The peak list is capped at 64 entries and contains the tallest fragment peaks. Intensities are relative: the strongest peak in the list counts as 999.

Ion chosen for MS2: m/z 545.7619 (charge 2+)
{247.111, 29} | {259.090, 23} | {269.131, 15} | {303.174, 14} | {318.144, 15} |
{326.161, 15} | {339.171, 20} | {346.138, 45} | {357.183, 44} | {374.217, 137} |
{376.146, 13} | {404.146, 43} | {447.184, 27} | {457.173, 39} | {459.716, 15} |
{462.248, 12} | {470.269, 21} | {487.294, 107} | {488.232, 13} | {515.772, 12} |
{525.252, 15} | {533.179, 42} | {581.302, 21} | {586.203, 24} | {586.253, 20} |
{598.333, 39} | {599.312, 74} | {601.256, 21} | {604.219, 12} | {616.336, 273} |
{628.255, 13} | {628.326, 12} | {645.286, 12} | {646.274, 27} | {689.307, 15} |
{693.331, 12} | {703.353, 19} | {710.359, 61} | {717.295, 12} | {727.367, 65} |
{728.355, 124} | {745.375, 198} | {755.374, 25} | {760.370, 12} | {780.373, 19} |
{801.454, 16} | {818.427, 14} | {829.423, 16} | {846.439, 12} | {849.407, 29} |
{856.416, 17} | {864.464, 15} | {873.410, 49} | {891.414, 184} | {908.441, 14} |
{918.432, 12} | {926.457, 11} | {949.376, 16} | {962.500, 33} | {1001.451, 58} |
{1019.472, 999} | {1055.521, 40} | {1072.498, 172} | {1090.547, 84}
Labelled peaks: 259.09 -> int EE | 303.17 -> y2 | 318.14 -> a3 | 346.14 -> b3 | 357.18 -> y3-17 | 374.22 -> y3 | 457.17 -> b4-18 | 470.27 -> y4-17 | 487.29 -> y4 | 533.18 -> int Q(-nh3)YEE | 586.20 -> b5-18 | 598.33 -> y5-18 | 599.31 -> y5-17 | 604.22 -> b5 | 616.34 -> y5 | 689.31 -> a6 | 717.30 -> b6 | 727.37 -> y6-18 | 728.36 -> y6-17 | 745.38 -> y6 | 891.41 -> y7-17 | 908.44 -> y7 | 1001.45 -> y8-18 | 1019.47 -> y8
Best hit: AQ(-nh3)YEEIAQR
Probability: 55%
Measured neutral mass: 1089.509 Da

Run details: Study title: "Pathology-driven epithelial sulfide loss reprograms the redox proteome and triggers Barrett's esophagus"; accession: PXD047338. Sample: Homo sapiens. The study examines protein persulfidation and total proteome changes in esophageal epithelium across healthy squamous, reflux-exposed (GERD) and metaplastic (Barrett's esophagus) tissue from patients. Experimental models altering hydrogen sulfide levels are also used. Sample conditions: material: esophageal biopsy. Digestion enzyme: trypsin. The instrument in this experiment was timsTOF Pro 2.